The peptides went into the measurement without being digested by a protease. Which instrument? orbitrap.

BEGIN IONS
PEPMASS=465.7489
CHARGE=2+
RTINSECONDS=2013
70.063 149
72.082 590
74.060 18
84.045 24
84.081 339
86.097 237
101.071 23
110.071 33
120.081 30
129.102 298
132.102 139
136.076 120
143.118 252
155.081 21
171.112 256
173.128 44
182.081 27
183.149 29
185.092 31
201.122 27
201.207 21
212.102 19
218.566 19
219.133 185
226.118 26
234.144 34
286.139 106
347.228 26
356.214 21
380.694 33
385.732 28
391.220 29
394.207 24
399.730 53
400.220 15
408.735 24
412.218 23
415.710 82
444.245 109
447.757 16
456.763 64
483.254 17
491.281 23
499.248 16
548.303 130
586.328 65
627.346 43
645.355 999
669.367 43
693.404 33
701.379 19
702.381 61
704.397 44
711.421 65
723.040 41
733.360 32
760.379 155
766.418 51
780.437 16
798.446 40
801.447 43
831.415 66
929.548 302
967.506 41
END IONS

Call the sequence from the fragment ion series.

At charge 2+, a precursor m/z of 465.7489 gives a neutral mass of 929.483 Da.

y ions: C-terminus first, starting mass water plus a proton (19.018):
y2 234.144: +215.126 = a gap consistent with K + S
y3 347.228: +113.084 = L/I
y5 491.281: +144.053 = a gap consistent with G + S
y6 548.303: +57.022 = G
y7 645.355: +97.052 = P
y8 760.379: +115.024 = D
y9 831.415: +71.036 = A
Mass difference, last y ion to MH+: 99.08 = V

Here is the b series, read from the N-terminus and starting from a proton (1.007):
b2 171.112: +170.105 = a gap consistent with A + V, or G + L/I
b3 286.139: +115.027 = D

Sequence with mass gaps: VADPG[144.053]L[215.126]. Each L may be isoleucine.

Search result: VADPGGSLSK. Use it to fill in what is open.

144.053: GS, 144.053 by calculation
215.126: SK, 215.127 by calculation
Calculated mass 929.482 Da; observed 929.483 Da.

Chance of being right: 0.99
Fragment annotation: 70.063 = imm P, 72.082 = imm V, 84.081 = imm K-NH3, 86.097 = imm L/I, 129.102 = y1-H2O, 143.118 = a2, 155.081 = int(PG), 171.112 = b2, 173.128 = int(SL-CO), 201.122 = int(SL), 212.102 = int(PGG), 234.144 = y2, 286.139 = b3, 347.228 = y3, 380.694 = y8++, 412.218 = int(PGGSL), 491.281 = y5, 499.248 = int(PGGSLS), 548.303 = y6, 627.346 = y7-H2O, 645.355 = y7, 760.379 = y8, 831.415 = y9